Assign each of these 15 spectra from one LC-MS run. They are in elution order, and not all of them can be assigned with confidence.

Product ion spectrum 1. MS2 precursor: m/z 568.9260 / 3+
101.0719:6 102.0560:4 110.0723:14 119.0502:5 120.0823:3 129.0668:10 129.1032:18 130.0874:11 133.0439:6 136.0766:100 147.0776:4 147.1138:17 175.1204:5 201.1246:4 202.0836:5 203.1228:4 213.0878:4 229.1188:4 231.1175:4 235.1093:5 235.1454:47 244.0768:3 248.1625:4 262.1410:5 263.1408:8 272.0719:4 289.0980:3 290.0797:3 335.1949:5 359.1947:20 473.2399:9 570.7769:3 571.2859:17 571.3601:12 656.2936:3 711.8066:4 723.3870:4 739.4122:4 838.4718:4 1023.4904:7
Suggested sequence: YVEC[+57.0215]QGQDHINPDK at M+2 [very strong]
Backbone bonds with an ion: 8 of 13; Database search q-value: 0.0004; Neutral mass: 1703.756 Da (M+2 peak)
Fragment annotation:
101.0719 6 imm. Q
102.0560 4 imm. E
110.0723 14 imm. H
119.0502 5 ?
120.0823 3 ?
129.0668 10 ?
129.1032 18 y1-H2O
130.0874 11 y1-NH3
133.0439 6 imm. C(cam)
136.0766 100 imm. Y
147.0776 4 ?
147.1138 17 y1
175.1204 5 ?
201.1246 4 internal VE-CO
202.0836 5 ?
203.1228 4 ?
213.0878 4 internal PD
229.1188 4 internal VE
231.1175 4 ?
235.1093 5 ?
235.1454 47 a2
244.0768 3 ?
248.1625 4 ?
262.1410 5 y2
263.1408 8 b2
272.0719 4 internal EC[+57.0215]-H2O
289.0980 3 internal C[+57.0215]Q
290.0797 3 internal EC[+57.0215]
335.1949 5 ?
359.1947 20 y3
473.2399 9 y4
570.7769 3 ?
571.2859 17 ?
571.3601 12 ?
656.2936 3 y11++
711.8066 4 y12-H2O++
723.3870 4 y6
739.4122 4 ?
838.4718 4 ?
1023.4904 7 y9

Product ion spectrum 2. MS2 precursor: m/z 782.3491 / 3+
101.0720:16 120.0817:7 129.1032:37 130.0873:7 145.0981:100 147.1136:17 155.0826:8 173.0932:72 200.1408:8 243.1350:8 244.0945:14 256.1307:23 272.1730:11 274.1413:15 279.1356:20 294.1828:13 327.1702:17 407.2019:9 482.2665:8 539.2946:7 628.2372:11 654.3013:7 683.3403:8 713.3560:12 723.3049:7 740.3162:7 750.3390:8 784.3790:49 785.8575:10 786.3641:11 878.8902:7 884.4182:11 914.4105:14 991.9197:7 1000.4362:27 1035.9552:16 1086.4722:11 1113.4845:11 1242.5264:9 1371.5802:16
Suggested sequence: TATAGDAADAKEENDNSSNSTFK at M+1 [very strong]
Backbone bonds with an ion: 15 of 22; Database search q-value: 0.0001; Neutral mass: 2344.025 Da (M+1 peak)
Fragment annotation:
101.0720 16 ?
120.0817 7 imm. F
129.1032 37 y1-H2O
130.0873 7 y1-NH3
145.0981 100 a2
147.1136 17 y1
155.0826 8 b2-H2O
173.0932 72 b2
200.1408 8 internal AK
243.1350 8 ?
244.0945 14 internal EN
256.1307 23 b3-H2O
272.1730 11 ?
274.1413 15 b3
279.1356 20 ?
294.1828 13 y2
327.1702 17 b4-H2O
407.2019 9 ?
482.2665 8 y4
539.2946 7 ?
628.2372 11 ?
654.3013 7 ?
683.3403 8 y6
713.3560 12 ?
723.3049 7 ?
740.3162 7 ?
750.3390 8 y13++
784.3790 49 ?
785.8575 10 y14++
786.3641 11 y14++ isotope
878.8902 7 y16++
884.4182 11 y8
914.4105 14 y17++
991.9197 7 y19-NH3++
1000.4362 27 y19++
1035.9552 16 y20++
1086.4722 11 y21++
1113.4845 11 y10
1242.5264 9 y11
1371.5802 16 y12

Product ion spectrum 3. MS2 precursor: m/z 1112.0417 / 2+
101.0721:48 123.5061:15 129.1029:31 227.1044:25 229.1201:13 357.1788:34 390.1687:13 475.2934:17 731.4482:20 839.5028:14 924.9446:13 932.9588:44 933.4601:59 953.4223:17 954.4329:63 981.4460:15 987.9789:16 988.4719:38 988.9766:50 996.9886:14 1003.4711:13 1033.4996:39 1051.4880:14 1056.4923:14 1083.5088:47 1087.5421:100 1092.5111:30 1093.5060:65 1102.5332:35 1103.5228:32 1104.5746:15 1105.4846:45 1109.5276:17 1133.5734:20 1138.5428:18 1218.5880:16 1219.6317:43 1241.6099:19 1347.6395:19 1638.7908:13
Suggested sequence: LDQPEYKEDEQDKQNTLK at M+2 [strong]
Backbone bonds with an ion: 8 of 17; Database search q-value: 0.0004; Neutral mass: 2222.069 Da (M+2 peak)
Fragment annotation:
101.0721 48 imm. Q
123.5061 15 ?
129.1029 31 y1-H2O
227.1044 25 ?
229.1201 13 b2
357.1788 34 b3
390.1687 13 internal PEY
475.2934 17 y4
731.4482 20 y6
839.5028 14 ?
924.9446 13 ?
932.9588 44 y15++
933.4601 59 y15++ isotope
953.4223 17 ?
954.4329 63 ?
981.4460 15 b16++
987.9789 16 y16-H2O++
988.4719 38 y16-NH3++
988.9766 50 y16-NH3++ isotope
996.9886 14 y16++
1003.4711 13 b8
1033.4996 39 ?
1051.4880 14 ?
1056.4923 14 ?
1083.5088 47 ?
1087.5421 100 ?
1092.5111 30 ?
1093.5060 65 ?
1102.5332 35 parent-NH3++
1103.5228 32 ?
1104.5746 15 ?
1105.4846 45 ?
1109.5276 17 ?
1133.5734 20 ?
1138.5428 18 ?
1218.5880 16 y10
1219.6317 43 ?
1241.6099 19 ?
1347.6395 19 y11
1638.7908 13 y13

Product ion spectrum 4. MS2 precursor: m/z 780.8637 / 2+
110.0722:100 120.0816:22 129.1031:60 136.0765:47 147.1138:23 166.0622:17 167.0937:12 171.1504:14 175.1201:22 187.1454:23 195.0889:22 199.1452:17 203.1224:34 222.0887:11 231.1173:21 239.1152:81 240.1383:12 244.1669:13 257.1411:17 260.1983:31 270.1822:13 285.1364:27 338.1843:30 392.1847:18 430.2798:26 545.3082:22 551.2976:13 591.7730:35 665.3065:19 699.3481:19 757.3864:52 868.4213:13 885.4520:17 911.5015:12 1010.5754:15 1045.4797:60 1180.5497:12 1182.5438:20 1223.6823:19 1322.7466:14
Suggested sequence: MVFHC[+57.0215]QPDDVVGR at M+1 [very strong]
Backbone bonds with an ion: 8 of 12; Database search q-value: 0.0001; Neutral mass: 1559.713 Da (M+1 peak)
Fragment annotation:
110.0722 100 imm. H
120.0816 22 imm. F
129.1031 60 ?
136.0765 47 ?
147.1138 23 ?
166.0622 17 ?
167.0937 12 ?
171.1504 14 internal VV-CO
175.1201 22 y1
187.1454 23 ?
195.0889 22 ?
199.1452 17 internal VV
203.1224 34 a2
222.0887 11 ?
231.1173 21 b2
239.1152 81 ?
240.1383 12 ?
244.1669 13 ?
257.1411 17 internal FH-CO
260.1983 31 ?
270.1822 13 ?
285.1364 27 internal FH
338.1843 30 ?
392.1847 18 ?
430.2798 26 y4
545.3082 22 y5
551.2976 13 ?
591.7730 35 y10++
665.3065 19 y11++
699.3481 19 ?
757.3864 52 y7
868.4213 13 y8-NH3
885.4520 17 y8
911.5015 12 ?
1010.5754 15 ?
1045.4797 60 y9
1180.5497 12 ?
1182.5438 20 y10
1223.6823 19 ?
1322.7466 14 ?

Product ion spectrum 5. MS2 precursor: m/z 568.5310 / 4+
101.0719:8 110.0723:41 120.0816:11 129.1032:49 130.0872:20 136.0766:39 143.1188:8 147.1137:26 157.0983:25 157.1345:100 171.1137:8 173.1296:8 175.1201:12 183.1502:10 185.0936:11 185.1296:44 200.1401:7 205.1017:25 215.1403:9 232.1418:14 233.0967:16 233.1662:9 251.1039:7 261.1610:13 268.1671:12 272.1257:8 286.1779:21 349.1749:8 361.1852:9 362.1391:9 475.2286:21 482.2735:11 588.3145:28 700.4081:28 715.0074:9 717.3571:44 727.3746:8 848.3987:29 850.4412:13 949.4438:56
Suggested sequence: KLDNERDDLESHLQEVSDK at M+1 [weak]
Neutral mass: 2270.095 Da (M+1 peak)
Fragment annotation:
101.0719 8 imm. Q
110.0723 41 imm. H
120.0816 11 ?
129.1032 49 y1-H2O
130.0872 20 y1-NH3
136.0766 39 ?
143.1188 8 ?
147.1137 26 y1
157.0983 25 ?
157.1345 100 ?
171.1137 8 ?
173.1296 8 ?
175.1201 12 ?
183.1502 10 ?
185.0936 11 ?
185.1296 44 ?
200.1401 7 ?
205.1017 25 ?
215.1403 9 ?
232.1418 14 ?
233.0967 16 ?
233.1662 9 ?
251.1039 7 ?
261.1610 13 ?
268.1671 12 ?
272.1257 8 ?
286.1779 21 ?
349.1749 8 y3
361.1852 9 ?
362.1391 9 ?
475.2286 21 ?
482.2735 11 ?
588.3145 28 ?
700.4081 28 ?
715.0074 9 ?
717.3571 44 ?
727.3746 8 ?
848.3987 29 ?
850.4412 13 ?
949.4438 56 ?

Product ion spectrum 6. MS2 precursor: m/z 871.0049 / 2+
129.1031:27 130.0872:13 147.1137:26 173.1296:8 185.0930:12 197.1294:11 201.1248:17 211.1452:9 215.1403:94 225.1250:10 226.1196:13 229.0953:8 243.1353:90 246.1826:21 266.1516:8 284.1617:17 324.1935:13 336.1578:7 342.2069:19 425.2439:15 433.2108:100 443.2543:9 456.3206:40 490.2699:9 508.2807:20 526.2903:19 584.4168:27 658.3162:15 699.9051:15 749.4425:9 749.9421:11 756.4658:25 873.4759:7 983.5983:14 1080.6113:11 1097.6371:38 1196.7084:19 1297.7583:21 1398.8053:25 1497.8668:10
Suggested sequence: EIVTTVNNLGDKPIVK at M+1 [very strong]
Backbone bonds with an ion: 11 of 15; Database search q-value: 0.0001; Neutral mass: 1739.995 Da (M+1 peak)
Fragment annotation:
129.1031 27 y1-H2O
130.0872 13 y1-NH3
147.1137 26 y1
173.1296 8 internal VT-CO
185.0930 12 ?
197.1294 11 ?
201.1248 17 internal VT
211.1452 9 internal PI
215.1403 94 a2
225.1250 10 b2-H2O
226.1196 13 ?
229.0953 8 internal NN
243.1353 90 b2
246.1826 21 y2
266.1516 8 ?
284.1617 17 ?
324.1935 13 b3-H2O
336.1578 7 ?
342.2069 19 b3
425.2439 15 b4-H2O
433.2108 100 ?
443.2543 9 b4
456.3206 40 y4
490.2699 9 ?
508.2807 20 ?
526.2903 19 b5-H2O
584.4168 27 y5
658.3162 15 ?
699.9051 15 y13++
749.4425 9 y14++
749.9421 11 y14++ isotope
756.4658 25 y7
873.4759 7 ?
983.5983 14 y9
1080.6113 11 y10-NH3
1097.6371 38 y10
1196.7084 19 y11
1297.7583 21 y12
1398.8053 25 y13
1497.8668 10 y14

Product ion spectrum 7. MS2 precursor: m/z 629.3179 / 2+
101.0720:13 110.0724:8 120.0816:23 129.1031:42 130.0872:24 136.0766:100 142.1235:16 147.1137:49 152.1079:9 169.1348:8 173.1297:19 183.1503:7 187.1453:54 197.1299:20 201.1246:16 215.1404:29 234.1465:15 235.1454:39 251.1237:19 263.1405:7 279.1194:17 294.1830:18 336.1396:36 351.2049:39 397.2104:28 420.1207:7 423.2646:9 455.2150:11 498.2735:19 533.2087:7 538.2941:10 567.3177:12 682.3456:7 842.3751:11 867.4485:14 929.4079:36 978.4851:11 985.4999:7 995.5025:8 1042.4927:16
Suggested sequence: LTISC[+57.0215]DGIYSK at M+1 [very strong]
Backbone bonds with an ion: 8 of 10; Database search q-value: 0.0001; Neutral mass: 1256.621 Da (M+1 peak)
Fragment annotation:
101.0720 13 ?
110.0724 8 ?
120.0816 23 ?
129.1031 42 y1-H2O
130.0872 24 y1-NH3
136.0766 100 imm. Y
142.1235 16 ?
147.1137 49 y1
152.1079 9 ?
169.1348 8 ?
173.1297 19 internal IS-CO
183.1503 7 ?
187.1453 54 a2
197.1299 20 b2-H2O
201.1246 16 internal IS
215.1404 29 b2
234.1465 15 y2
235.1454 39 ?
251.1237 19 ?
263.1405 7 ?
279.1194 17 ?
294.1830 18 ?
336.1396 36 ?
351.2049 39 ?
397.2104 28 y3
420.1207 7 internal SC[+57.0215]DG
423.2646 9 ?
455.2150 11 ?
498.2735 19 ?
533.2087 7 ?
538.2941 10 ?
567.3177 12 y5
682.3456 7 y6
842.3751 11 y7
867.4485 14 ?
929.4079 36 y8
978.4851 11 ?
985.4999 7 ?
995.5025 8 ?
1042.4927 16 y9

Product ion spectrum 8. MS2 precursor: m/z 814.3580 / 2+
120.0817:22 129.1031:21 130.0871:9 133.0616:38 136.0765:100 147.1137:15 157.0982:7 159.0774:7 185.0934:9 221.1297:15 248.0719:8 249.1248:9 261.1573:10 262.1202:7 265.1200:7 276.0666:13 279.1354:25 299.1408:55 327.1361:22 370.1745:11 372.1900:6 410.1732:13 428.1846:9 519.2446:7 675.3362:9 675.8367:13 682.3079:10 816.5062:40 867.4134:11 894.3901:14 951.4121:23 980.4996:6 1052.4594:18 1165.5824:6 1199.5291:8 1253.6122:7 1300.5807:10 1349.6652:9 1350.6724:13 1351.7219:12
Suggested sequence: YYTFTGPDYEENK at M+1 [very strong]
Backbone bonds with an ion: 9 of 12; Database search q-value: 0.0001; Neutral mass: 1626.701 Da (M+1 peak)
Fragment annotation:
120.0817 22 imm. F
129.1031 21 y1-H2O
130.0871 9 y1-NH3
133.0616 38 ?
136.0765 100 imm. Y
147.1137 15 y1
157.0982 7 ?
159.0774 7 internal TG
185.0934 9 ?
221.1297 15 internal TF-CO
248.0719 8 ?
249.1248 9 internal TF
261.1573 10 y2
262.1202 7 ?
265.1200 7 internal YT
276.0666 13 ?
279.1354 25 ?
299.1408 55 a2
327.1361 22 b2
370.1745 11 ?
372.1900 6 y3-H2O
410.1732 13 b3-H2O
428.1846 9 b3
519.2446 7 y4
675.3362 9 ?
675.8367 13 ?
682.3079 10 y5
816.5062 40 ?
867.4134 11 ?
894.3901 14 y7
951.4121 23 y8
980.4996 6 ?
1052.4594 18 y9
1165.5824 6 ?
1199.5291 8 y10
1253.6122 7 ?
1300.5807 10 y11
1349.6652 9 ?
1350.6724 13 ?
1351.7219 12 ?

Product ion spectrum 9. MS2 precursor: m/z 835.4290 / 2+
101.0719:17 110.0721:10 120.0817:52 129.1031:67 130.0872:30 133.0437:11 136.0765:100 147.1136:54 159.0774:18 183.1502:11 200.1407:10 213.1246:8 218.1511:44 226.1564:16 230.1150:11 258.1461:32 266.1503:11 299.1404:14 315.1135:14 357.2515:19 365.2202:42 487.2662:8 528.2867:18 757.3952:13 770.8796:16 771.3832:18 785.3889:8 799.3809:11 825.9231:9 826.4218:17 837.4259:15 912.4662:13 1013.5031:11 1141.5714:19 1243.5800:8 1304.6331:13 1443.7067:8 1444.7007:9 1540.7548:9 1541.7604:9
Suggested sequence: KPGC[+57.0215]LNEITQYFAK at M+1 [very strong]
Backbone bonds with an ion: 8 of 13; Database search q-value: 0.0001; Neutral mass: 1668.843 Da (M+1 peak)
Fragment annotation:
101.0719 17 imm. Q
110.0721 10 ?
120.0817 52 imm. F
129.1031 67 y1-H2O
130.0872 30 y1-NH3
133.0437 11 imm. C(cam)
136.0765 100 imm. Y
147.1136 54 y1
159.0774 18 ?
183.1502 11 ?
200.1407 10 y2-H2O
213.1246 8 ?
218.1511 44 y2
226.1564 16 b2
230.1150 11 internal TQ
258.1461 32 ?
266.1503 11 b3-NH3
299.1404 14 ?
315.1135 14 internal PGC[+57.0215]
357.2515 19 ?
365.2202 42 y3
487.2662 8 ?
528.2867 18 y4
757.3952 13 y6
770.8796 16 y13++
771.3832 18 a7
785.3889 8 ?
799.3809 11 b7
825.9231 9 parent-H2O++
826.4218 17 parent-NH3++
837.4259 15 ?
912.4662 13 b8
1013.5031 11 ?
1141.5714 19 b10
1243.5800 8 ?
1304.6331 13 b11
1443.7067 8 y12
1444.7007 9 y12 isotope
1540.7548 9 y13
1541.7604 9 y13 isotope

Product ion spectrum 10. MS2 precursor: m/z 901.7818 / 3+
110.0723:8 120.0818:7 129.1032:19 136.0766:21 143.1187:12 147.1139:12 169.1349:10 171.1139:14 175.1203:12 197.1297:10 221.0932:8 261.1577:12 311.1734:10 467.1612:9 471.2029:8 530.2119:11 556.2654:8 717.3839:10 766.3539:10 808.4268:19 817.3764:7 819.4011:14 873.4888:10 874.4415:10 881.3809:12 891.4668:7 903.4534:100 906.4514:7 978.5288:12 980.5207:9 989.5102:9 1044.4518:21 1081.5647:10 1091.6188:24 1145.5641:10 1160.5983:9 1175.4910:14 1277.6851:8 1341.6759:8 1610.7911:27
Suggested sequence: LGTNYTQIPVNC[+57.0215]PVTGAVFNPHM[+15.9949]R at M+1 [strong]
Backbone bonds with an ion: 7 of 23; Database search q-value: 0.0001; Neutral mass: 2702.324 Da (M+1 peak)
Fragment annotation:
110.0723 8 imm. H
120.0818 7 imm. F
129.1032 19 ?
136.0766 21 imm. Y
143.1187 12 a2
147.1139 12 ?
169.1349 10 ?
171.1139 14 b2
175.1203 12 y1
197.1297 10 ?
221.0932 8 ?
261.1577 12 ?
311.1734 10 internal PVN
467.1612 9 ?
471.2029 8 internal PVNC[+57.0215]
530.2119 11 ?
556.2654 8 y4
717.3839 10 ?
766.3539 10 ?
808.4268 19 ?
817.3764 7 y6
819.4011 14 ?
873.4888 10 ?
874.4415 10 b8-NH3
881.3809 12 ?
891.4668 7 b8
903.4534 100 ?
906.4514 7 y16++
978.5288 12 ?
980.5207 9 ?
989.5102 9 ?
1044.4518 21 ?
1081.5647 10 y10-CH4SO
1091.6188 24 ?
1145.5641 10 y10
1160.5983 9 ?
1175.4910 14 ?
1277.6851 8 y12-CH4SO
1341.6759 8 y12
1610.7911 27 ?

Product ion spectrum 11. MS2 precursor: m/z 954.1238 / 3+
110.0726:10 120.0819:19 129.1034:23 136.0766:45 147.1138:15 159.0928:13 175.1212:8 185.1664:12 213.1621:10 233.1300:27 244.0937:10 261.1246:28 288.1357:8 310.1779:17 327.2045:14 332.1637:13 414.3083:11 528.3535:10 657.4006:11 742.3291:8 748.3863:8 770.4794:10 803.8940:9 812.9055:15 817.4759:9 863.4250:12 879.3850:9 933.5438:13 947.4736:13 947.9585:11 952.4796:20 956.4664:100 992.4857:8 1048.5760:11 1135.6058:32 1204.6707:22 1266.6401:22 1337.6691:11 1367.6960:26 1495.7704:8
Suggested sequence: YPYATSIFQQGFNNHVIHSETDYK at M+1 [strong]
Backbone bonds with an ion: 5 of 23; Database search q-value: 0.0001; Neutral mass: 2859.350 Da (M+1 peak)
Fragment annotation:
110.0726 10 imm. H
120.0819 19 imm. F
129.1034 23 y1-H2O
136.0766 45 imm. Y
147.1138 15 y1
159.0928 13 ?
175.1212 8 ?
185.1664 12 ?
213.1621 10 ?
233.1300 27 a2
244.0937 10 ?
261.1246 28 b2
288.1357 8 ?
310.1779 17 y2
327.2045 14 ?
332.1637 13 internal PYA
414.3083 11 ?
528.3535 10 ?
657.4006 11 ?
742.3291 8 y6
748.3863 8 ?
770.4794 10 ?
803.8940 9 ?
812.9055 15 ?
817.4759 9 ?
863.4250 12 ?
879.3850 9 y7
933.5438 13 ?
947.4736 13 ?
947.9585 11 ?
952.4796 20 ?
956.4664 100 ?
992.4857 8 ?
1048.5760 11 ?
1135.6058 32 ?
1204.6707 22 ?
1266.6401 22 ?
1337.6691 11 ?
1367.6960 26 ?
1495.7704 8 ?

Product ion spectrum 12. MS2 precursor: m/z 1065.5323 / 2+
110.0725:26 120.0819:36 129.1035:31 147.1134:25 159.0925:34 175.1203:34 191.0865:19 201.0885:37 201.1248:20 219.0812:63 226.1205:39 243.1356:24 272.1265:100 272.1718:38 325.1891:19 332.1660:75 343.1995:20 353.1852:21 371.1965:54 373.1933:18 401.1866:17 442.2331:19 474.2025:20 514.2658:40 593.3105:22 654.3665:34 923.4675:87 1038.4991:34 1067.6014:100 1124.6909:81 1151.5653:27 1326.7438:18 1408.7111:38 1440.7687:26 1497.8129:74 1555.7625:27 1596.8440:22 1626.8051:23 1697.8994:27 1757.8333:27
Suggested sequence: EAAVMAFGSILDGPDHEQLK at M+2 [very strong]
Backbone bonds with an ion: 11 of 19; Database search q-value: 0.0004; Neutral mass: 2129.050 Da (M+2 peak)
Fragment annotation:
110.0725 26 imm. H
120.0819 36 imm. F
129.1035 31 y1-H2O
147.1134 25 y1
159.0925 34 ?
175.1203 34 ?
191.0865 19 ?
201.0885 37 b2
201.1248 20 ?
219.0812 63 ?
226.1205 39 ?
243.1356 24 ?
272.1265 100 b3
272.1718 38 ?
325.1891 19 ?
332.1660 75 ?
343.1995 20 a4
353.1852 21 b4-H2O
371.1965 54 b4
373.1933 18 internal AAVM
401.1866 17 ?
442.2331 19 ?
474.2025 20 ?
514.2658 40 ?
593.3105 22 ?
654.3665 34 y5
923.4675 87 y8
1038.4991 34 y9
1067.6014 100 ?
1124.6909 81 ?
1151.5653 27 y10
1326.7438 18 ?
1408.7111 38 y13
1440.7687 26 ?
1497.8129 74 ?
1555.7625 27 y14
1596.8440 22 ?
1626.8051 23 y15
1697.8994 27 ?
1757.8333 27 y16

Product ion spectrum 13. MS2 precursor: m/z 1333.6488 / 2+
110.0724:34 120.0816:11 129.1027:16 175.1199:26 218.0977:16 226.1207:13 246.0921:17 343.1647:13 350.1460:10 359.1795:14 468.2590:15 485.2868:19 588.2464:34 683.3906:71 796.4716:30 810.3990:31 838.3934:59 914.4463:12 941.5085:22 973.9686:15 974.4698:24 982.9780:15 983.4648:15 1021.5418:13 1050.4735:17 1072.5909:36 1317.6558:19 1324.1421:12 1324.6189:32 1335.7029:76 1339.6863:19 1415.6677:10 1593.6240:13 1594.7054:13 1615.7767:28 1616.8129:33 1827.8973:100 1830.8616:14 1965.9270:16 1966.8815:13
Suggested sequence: NMINDLHPDGLEEDFEIPTPNVR at M+1 [strong]
Backbone bonds with an ion: 11 of 22; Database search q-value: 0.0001; Neutral mass: 2665.283 Da (M+1 peak)
Fragment annotation:
110.0724 34 imm. H
120.0816 11 imm. F
129.1027 16 ?
175.1199 26 y1
218.0977 16 a2
226.1207 13 ?
246.0921 17 b2
343.1647 13 internal IND
350.1460 10 internal HPD
359.1795 14 b3
468.2590 15 y4-NH3
485.2868 19 y4
588.2464 34 b5
683.3906 71 y6
796.4716 30 y7
810.3990 31 a7
838.3934 59 b7
914.4463 12 y16++
941.5085 22 ?
973.9686 15 y17-H2O++
974.4698 24 y17-NH3++
982.9780 15 y17++
983.4648 15 ?
1021.5418 13 ?
1050.4735 17 b9
1072.5909 36 y9
1317.6558 19 ?
1324.1421 12 parent-H2O++
1324.6189 32 parent-NH3++
1335.7029 76 ?
1339.6863 19 ?
1415.6677 10 ?
1593.6240 13 ?
1594.7054 13 ?
1615.7767 28 ?
1616.8129 33 ?
1827.8973 100 y16
1830.8616 14 ?
1965.9270 16 ?
1966.8815 13 ?

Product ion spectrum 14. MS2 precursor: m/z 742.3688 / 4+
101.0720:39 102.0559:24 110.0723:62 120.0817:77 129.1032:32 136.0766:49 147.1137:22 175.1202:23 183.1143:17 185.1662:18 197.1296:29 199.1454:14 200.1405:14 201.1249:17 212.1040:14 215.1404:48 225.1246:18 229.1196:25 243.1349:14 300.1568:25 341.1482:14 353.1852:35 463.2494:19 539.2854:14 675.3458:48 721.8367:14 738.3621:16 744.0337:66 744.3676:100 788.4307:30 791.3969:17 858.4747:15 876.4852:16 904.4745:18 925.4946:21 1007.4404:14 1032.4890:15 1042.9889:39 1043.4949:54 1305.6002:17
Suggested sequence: ELQVVEAIPNELDQSHVDFLETSGFK and a sodium ion in place of a proton (+21.982 Da), position not fixed by the fragments [weak]
Neutral mass: 2965.446 Da
Fragment annotation:
101.0720 39 imm. Q
102.0559 24 a1
110.0723 62 imm. H
120.0817 77 imm. F
129.1032 32 y1-H2O
136.0766 49 ?
147.1137 22 y1
175.1202 23 ?
183.1143 17 ?
185.1662 18 ?
197.1296 29 ?
199.1454 14 ?
200.1405 14 ?
201.1249 17 ?
212.1040 14 ?
215.1404 48 a2
225.1246 18 b2-H2O
229.1196 25 ?
243.1349 14 b2
300.1568 25 ?
341.1482 14 internal PNE
353.1852 35 b3-H2O
463.2494 19 ?
539.2854 14 y5
675.3458 48 ?
721.8367 14 ?
738.3621 16 ?
744.0337 66 ?
744.3676 100 ?
788.4307 30 ?
791.3969 17 b7
858.4747 15 ?
876.4852 16 a8
904.4745 18 b8
925.4946 21 ?
1007.4404 14 ?
1032.4890 15 ?
1042.9889 39 ?
1043.4949 54 ?
1305.6002 17 ?

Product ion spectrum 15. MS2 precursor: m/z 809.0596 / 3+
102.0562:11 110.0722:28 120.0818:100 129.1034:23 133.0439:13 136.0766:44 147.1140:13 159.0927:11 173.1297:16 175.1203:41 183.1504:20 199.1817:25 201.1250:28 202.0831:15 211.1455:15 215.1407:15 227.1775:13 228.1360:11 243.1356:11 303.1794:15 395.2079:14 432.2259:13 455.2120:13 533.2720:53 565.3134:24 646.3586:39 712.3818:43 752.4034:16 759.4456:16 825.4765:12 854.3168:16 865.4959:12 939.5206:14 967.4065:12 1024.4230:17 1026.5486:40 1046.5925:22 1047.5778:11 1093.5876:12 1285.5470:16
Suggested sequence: LEDHDDEIGFGGISNLFGLGYR at M+1 [very strong]
Backbone bonds with an ion: 12 of 21; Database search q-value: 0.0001; Neutral mass: 2424.157 Da (M+1 peak)
Fragment annotation:
102.0562 11 imm. E
110.0722 28 imm. H
120.0818 100 imm. F
129.1034 23 ?
133.0439 13 ?
136.0766 44 imm. Y
147.1140 13 ?
159.0927 11 ?
173.1297 16 internal IS-CO
175.1203 41 y1
183.1504 20 ?
199.1817 25 ?
201.1250 28 internal IS
202.0831 15 internal SN
211.1455 15 ?
215.1407 15 a2
227.1775 13 ?
228.1360 11 internal NL
243.1356 11 b2
303.1794 15 ?
395.2079 14 y3
432.2259 13 internal NLFG
455.2120 13 ?
533.2720 53 ?
565.3134 24 y5
646.3586 39 ?
712.3818 43 y6
752.4034 16 ?
759.4456 16 ?
825.4765 12 y7
854.3168 16 b7
865.4959 12 ?
939.5206 14 y8
967.4065 12 b8
1024.4230 17 b9
1026.5486 40 y9
1046.5925 22 ?
1047.5778 11 ?
1093.5876 12 ?
1285.5470 16 b12

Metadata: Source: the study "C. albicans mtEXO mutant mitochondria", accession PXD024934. Origin (species): Candida albicans. Sample conditions: material: isolated mitochondria; extract: FASP trypsin digest. For digestion, trypsin was used. Tandem mass spectra were obtained on LTQ Orbitrap Elite by means of HCD fragmentation.